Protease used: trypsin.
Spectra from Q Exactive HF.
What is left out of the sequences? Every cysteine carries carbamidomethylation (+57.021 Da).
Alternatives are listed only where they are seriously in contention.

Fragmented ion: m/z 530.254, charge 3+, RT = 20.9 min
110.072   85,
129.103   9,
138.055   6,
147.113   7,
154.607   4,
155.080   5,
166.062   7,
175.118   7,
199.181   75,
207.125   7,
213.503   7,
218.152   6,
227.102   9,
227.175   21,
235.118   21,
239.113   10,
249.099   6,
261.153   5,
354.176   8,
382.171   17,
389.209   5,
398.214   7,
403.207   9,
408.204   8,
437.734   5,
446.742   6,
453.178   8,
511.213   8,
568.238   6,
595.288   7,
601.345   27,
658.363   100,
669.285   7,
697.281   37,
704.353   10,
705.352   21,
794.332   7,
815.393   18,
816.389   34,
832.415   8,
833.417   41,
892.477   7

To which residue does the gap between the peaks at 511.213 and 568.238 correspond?
Observed difference: 57.025. Matching residue: glycine (G). Residue mass: 57.021.

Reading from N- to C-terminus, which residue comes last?
Arginine [R].

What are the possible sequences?
(+42.01)-TTHEGEPHGAGLGQR, 0.99

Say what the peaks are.
y1 at 175.118, y6 at 601.345, y7 at 658.363, y8 2+ at 398.214, y9 at 892.477, y9 2+ at 446.742, b3 at 382.171, b4 at 511.213, b5 at 568.238, b6 at 697.281, b7 at 794.332, y12-H2O 2+ at 595.288, b2-H2O at 227.102, a3 at 354.176, a6 at 669.285, internal PH-CO at 207.125, internal PH at 235.118, internal TH at 239.113, immonium H at 110.072

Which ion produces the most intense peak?
m/z 658.363: y7, the last 7 residues (GAGLGQR), charge 1+.

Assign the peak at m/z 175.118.
That's y1 at m/z 175.118, in other words the last residue (R), charge 1+.

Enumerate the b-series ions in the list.
b3, b4, b5, b6 and b7.

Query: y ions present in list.
y1, y6, y7, y8 and y9.